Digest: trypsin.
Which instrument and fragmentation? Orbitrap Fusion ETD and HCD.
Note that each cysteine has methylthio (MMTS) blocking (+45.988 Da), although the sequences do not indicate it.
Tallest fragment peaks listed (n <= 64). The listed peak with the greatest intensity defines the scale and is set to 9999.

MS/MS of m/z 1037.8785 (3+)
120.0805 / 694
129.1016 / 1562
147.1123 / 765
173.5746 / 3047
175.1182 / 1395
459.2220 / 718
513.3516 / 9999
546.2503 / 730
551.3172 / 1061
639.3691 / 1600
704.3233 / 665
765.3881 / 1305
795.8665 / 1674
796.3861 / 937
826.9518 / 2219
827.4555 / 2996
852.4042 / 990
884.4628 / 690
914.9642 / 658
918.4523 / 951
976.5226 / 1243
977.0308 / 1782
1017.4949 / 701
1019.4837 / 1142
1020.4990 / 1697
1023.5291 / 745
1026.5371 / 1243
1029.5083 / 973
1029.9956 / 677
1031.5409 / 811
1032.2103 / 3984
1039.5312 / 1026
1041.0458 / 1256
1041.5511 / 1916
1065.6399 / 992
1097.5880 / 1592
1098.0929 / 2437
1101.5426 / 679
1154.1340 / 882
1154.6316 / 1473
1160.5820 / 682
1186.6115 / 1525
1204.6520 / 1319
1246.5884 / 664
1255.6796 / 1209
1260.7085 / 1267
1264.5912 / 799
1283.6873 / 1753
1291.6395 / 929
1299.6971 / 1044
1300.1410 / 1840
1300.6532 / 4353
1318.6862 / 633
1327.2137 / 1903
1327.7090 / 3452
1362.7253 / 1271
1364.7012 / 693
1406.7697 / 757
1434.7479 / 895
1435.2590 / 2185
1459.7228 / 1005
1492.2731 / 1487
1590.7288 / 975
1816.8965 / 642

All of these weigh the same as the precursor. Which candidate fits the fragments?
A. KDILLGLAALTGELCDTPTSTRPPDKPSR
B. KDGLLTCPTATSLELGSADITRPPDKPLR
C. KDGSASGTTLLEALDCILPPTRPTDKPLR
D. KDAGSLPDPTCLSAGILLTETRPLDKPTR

Option C: KDGSASGTTLLEALDCILPPTRPTDKPLR.

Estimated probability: 98%
Ion assignments:
y(1) 175.1182
y(4) 513.3516
y(11) 2+ 639.3691
y(14) 2+ 826.9518
y(15) 2+ 884.4628
y(17) 2+ 976.5226
y(18) 2+ 1041.0458
y(19) 2+ 1097.5880
y(20) 2+ 1154.1340
y(21) 2+ 1204.6520
y(23) 2+ 1283.6873
y(24) 2+ 1327.2137
y(25) 2+ 1362.7253
y(27) 2+ 1434.7479
y(28) 2+ 1492.2731
b(5) 459.2220
b(6) 546.2503
b(8) 704.3233
b(10) 918.4523
b(11) 1031.5409
b(12) 1160.5820
b(15) 1459.7228
b(25) 2+ 1300.1410
y(11)-NH3 1260.7085
y(24)-NH3 2+ 1318.6862
b(16)-H2O 1590.7288
b(16)-H2O 2+ 795.8665
b(17)-H2O 2+ 852.4042
b(18)-H2O 1816.8965
b(25)-NH3 2+ 1291.6395
precursor-NH3 3+ 1032.2103
y(14) 2+ isotope 827.4555
y(17) 2+ isotope 977.0308
y(18) 2+ isotope 1041.5511
y(19) 2+ isotope 1098.0929
y(20) 2+ isotope 1154.6316
b(25) 2+ isotope 1300.6532
y(24) 2+ isotope 1327.7090
y(27) 2+ isotope 1435.2590